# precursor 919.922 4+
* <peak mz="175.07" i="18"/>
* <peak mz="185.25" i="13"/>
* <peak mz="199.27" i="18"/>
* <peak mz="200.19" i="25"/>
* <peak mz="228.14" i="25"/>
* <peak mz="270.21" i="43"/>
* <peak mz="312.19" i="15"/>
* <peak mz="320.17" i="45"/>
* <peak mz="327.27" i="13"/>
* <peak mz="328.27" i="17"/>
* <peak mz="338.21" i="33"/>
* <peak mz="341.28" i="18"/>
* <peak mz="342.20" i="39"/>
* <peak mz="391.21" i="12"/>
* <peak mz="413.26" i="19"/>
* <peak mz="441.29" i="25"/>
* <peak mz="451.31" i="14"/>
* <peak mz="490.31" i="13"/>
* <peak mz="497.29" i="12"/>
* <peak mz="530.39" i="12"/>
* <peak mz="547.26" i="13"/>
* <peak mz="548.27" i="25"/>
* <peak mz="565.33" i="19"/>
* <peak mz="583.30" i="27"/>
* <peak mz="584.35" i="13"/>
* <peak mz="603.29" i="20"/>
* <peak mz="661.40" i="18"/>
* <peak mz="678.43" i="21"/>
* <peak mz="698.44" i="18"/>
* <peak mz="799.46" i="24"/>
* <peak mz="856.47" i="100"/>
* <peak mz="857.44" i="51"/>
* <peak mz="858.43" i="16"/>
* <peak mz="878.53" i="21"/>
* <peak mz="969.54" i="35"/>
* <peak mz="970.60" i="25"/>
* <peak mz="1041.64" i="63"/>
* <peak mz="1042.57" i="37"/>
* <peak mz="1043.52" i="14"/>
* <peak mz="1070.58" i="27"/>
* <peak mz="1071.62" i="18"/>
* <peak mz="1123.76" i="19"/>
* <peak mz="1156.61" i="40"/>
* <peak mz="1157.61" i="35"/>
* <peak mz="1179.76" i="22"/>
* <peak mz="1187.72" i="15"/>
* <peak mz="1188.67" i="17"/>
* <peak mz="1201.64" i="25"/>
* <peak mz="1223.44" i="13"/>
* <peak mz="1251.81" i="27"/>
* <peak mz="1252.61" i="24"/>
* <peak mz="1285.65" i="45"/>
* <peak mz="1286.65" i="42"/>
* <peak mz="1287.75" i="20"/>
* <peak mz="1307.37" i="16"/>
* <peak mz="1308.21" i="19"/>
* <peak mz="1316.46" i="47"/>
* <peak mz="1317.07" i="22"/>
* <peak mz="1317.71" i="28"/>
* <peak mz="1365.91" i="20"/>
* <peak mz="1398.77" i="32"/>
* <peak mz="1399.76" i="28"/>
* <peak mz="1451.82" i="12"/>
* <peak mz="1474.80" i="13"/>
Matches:
#1 SSYLNIVGLVGSIDNDFC(gsh)GTDMTIGTDSALHR (prob. 0.80)
#2 none of these (prob. 0.20)
Precursor neutral mass: 3675.659 Da
Ions assigned:
856.47 y8
857.44 y8 13C
1316.46 y22++ or y12
1285.65 b13-H2O
320.17 b3-H2O
1286.65 b13-H2O 13C
969.54 y9
338.21 b3
1070.58 y10
583.30 y5
548.27 b5-NH3
970.60 y9 13C
1201.64 y11
799.46 y7
678.43 b6
1365.91 y23++
565.33 b5
175.07 b2 or y1
661.40 b6-NH3
1071.62 y10 13C
698.44 y6
312.19 y2
1187.72 y19++
451.31 b4
584.35 y5 13C
1474.80 y14
547.26 b5-H2O

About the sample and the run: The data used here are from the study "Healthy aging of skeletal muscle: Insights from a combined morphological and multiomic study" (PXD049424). Source organism: Homo sapiens. Sample conditions: material: skeletal muscle biopsy; clinical group: healthy (no neuromuscular disorder); extract: whole tissue protein lysate, tryptic digest. The proteins underwent trypsin digestion. Fragmentation by HCD; spectra measured on Orbitrap Fusion Lumos. MS2 resolution: low (0.5 m/z tolerance).